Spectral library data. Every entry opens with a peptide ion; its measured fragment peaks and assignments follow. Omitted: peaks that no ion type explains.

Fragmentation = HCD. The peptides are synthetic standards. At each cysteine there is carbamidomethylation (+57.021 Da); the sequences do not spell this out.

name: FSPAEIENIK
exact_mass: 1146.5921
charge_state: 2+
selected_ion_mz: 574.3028
| 120.081 | 85 | immonium F
| 129.102 | 13 | y1-H2O
| 130.086 | 12 | y1-NH3
| 141.102 | 54 | internal PA-CO
| 147.113 | 23 | y1
| 157.097 | 9 | internal SP-CO
| 169.097 | 50 | internal PA
| 185.092 | 6 | internal SP
| 201.087 | 7 | internal AE
| 207.113 | 78 | a2
| 235.107 | 21 | b2
| 243.133 | 8 | internal EI
| 244.093 | 12 | internal EN
| 260.196 | 11 | y2
| 298.139 | 47 | internal PAE
| 357.176 | 18 | internal IEN
| 357.215 | 6 | y3-NH3
| 374.240 | 29 | y3
| 385.171 | 5 | internal SPAE
| 411.224 | 16 | internal PAEI
| 457.253 | 77 | y8 2+
| 485.272 | 9 | y4-H2O
| 503.282 | 31 | y4
| 540.268 | 14 | internal PAEIE
| 616.366 | 39 | y5
| 654.309 | 26 | internal PAEIEN
| 727.398 | 12 | y6-H2O
| 745.409 | 68 | y6
| 816.445 | 100 | y7
| 913.499 | 35 | y8
Assignment confidence: 0.99

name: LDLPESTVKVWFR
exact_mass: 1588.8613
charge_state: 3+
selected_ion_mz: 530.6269
| 201.123 | 7 | a2
| 229.118 | 18 | b2
| 314.207 | 1 | a3
| 342.202 | 5 | b3
| 416.895 | 5 | y10 3+
| 454.590 | 11 | y11 3+
| 508.266 | 1 | y3
| 511.792 | 3 | y8 2+
| 524.624 | 4 | precursor-H2O 3+
| 576.313 | 5 | y9 2+
| 607.333 | 2 | y4
| 615.835 | 2 | y10-H2O 2+
| 624.839 | 100 | y10 2+
| 681.381 | 43 | y11 2+
| 729.890 | 3 | y12-H2O 2+
| 735.429 | 1 | y5
| 738.895 | 33 | y12 2+
| 1022.573 | 1 | y8
Assignment confidence: 0.99

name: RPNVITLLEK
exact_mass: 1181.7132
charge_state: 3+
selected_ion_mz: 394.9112
| 129.102 | 11 | y1-H2O
| 130.086 | 7 | y1-NH3
| 147.113 | 20 | y1
| 187.144 | 26 | internal IT-CO
| 197.129 | 2 | internal IT-H2O
| 199.180 | 4 | internal LL-CO
| 215.139 | 36 | internal IT
| 227.175 | 4 | internal LL
| 243.133 | 9 | internal LE
| 254.160 | 14 | b2
| 258.145 | 24 | y2-H2O
| 276.155 | 23 | y2
| 310.212 | 6 | internal ITL-H2O
| 328.223 | 11 | internal ITL
| 340.209 | 4 | a3
| 350.196 | 3 | b3-H2O
| 351.177 | 5 | b3-NH3
| 368.204 | 64 | b3
| 389.239 | 31 | y3
| 439.277 | 100 | a4
| 450.245 | 3 | b4-NH3
| 457.266 | 4 | internal TLLE
| 467.272 | 96 | b4
| 502.323 | 12 | y4
| 552.363 | 7 | a5
| 580.357 | 8 | b5
| 585.360 | 2 | y5-H2O
| 603.371 | 46 | y5
| 663.397 | 4 | b6-H2O
| 681.408 | 3 | b6
| 716.453 | 7 | y6
Assignment confidence: 0.99

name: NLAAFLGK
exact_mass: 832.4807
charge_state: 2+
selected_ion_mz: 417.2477
| 120.081 | 2 | immonium F
| 147.113 | 1 | y1
| 185.129 | 1 | internal LA
| 200.139 | 73 | a2
| 204.134 | 8 | y2
| 211.108 | 1 | b2-NH3
| 219.113 | 1 | internal AF
| 228.134 | 30 | b2
| 282.144 | 2 | b3-NH3
| 290.150 | 3 | internal AAF
| 299.172 | 7 | b3
| 317.218 | 10 | y3
| 318.183 | 3 | internal FLG
| 360.227 | 4 | y7 2+
| 370.210 | 2 | b4
| 408.242 | 4 | precursor-H2O 2+
| 408.736 | 11 | precursor-NH3 2+
| 464.287 | 7 | y4
| 535.324 | 23 | y5
| 606.361 | 100 | y6
| 719.445 | 3 | y7
Assignment confidence: 0.99

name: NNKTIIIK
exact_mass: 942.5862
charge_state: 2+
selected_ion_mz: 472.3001
| 129.102 | 85 | y1-H2O
| 130.086 | 52 | y1-NH3
| 147.113 | 100 | y1
| 212.066 | 19 | b2-NH3
| 229.094 | 17 | b2
| 260.197 | 58 | y2
| 328.223 | 15 | internal TII
| 340.161 | 10 | b3-NH3
| 373.282 | 23 | y3
| 406.769 | 12 | y7-NH3 2+
| 415.279 | 40 | y7 2+
| 463.788 | 57 | precursor-NH3 2+
| 486.368 | 12 | y4
| 553.307 | 17 | b5-H2O
| 554.297 | 14 | b5-NH3
| 587.414 | 60 | y5
| 666.401 | 11 | b6-H2O
| 667.379 | 19 | b6-NH3
| 684.406 | 35 | b6
| 715.509 | 43 | y6
| 812.521 | 13 | y7-NH3
| 829.553 | 11 | y7
Assignment confidence: 0.99